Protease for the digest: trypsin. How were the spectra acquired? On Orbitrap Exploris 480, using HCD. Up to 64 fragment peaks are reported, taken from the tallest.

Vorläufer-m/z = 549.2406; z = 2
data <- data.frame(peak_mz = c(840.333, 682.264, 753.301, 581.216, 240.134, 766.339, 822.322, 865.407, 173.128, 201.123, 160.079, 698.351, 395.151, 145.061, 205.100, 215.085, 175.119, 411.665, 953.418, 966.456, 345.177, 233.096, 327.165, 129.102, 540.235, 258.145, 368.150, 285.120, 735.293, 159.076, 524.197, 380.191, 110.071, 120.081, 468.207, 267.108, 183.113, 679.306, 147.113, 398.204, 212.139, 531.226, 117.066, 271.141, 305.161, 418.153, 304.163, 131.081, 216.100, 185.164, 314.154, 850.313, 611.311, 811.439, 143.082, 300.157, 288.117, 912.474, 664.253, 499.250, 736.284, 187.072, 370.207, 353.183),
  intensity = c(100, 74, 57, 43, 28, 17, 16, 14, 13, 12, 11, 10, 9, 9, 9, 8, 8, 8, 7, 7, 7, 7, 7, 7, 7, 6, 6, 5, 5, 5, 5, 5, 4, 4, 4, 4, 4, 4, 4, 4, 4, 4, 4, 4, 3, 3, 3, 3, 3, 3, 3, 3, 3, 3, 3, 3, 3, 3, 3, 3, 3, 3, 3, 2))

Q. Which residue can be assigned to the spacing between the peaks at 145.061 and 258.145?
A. The spacing comes out at 113.084. That corresponds to leucine or isoleucine (L/I), residue mass 113.084.

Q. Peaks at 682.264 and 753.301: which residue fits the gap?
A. The residue matching the gap of 71.037 is alanine (A), residue mass 71.037.

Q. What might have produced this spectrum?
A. GSLSATGEAC(mmts)R
Chance of being right: 0.99

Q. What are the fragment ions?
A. 840.333 is y(8) | 682.264 is y(6) | 753.301 is y(7) | 581.216 is y(5) | 240.134 is b(3)-H2O | 822.322 is y(8)-H2O | 173.128 is int SL-CO | 201.123 is int SL | 395.151 is y(3) | 145.061 is b(2) | 175.119 is y(1) | 411.665 is y(8)-H2O²⁺ | 953.418 is y(9) | 345.177 is b(4) | 327.165 is b(4)-H2O | 540.235 is parent-H2O²⁺ | 258.145 is b(3) | 368.150 is y(7)-H2O²⁺ | 735.293 is y(7)-H2O | 159.076 is int SA | 524.197 is y(4) | 468.207 is y(9)-H2O²⁺ | 183.113 is int SL-H2O | 398.204 is b(5)-H2O | 117.066 is a(2) | 131.081 is int SA-CO | 288.117 is int TGE | 664.253 is y(6)-H2O | 499.250 is b(6)-H2O | 187.072 is int GE

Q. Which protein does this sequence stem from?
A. Heparan sulfate proteoglycan 2 (Hspg2, F1LTJ5), residues 899 to 909.

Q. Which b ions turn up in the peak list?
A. b2, b3 and b4.

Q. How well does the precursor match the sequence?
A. The mass error is +2.3 ppm, as the calculated m/z is 549.2393.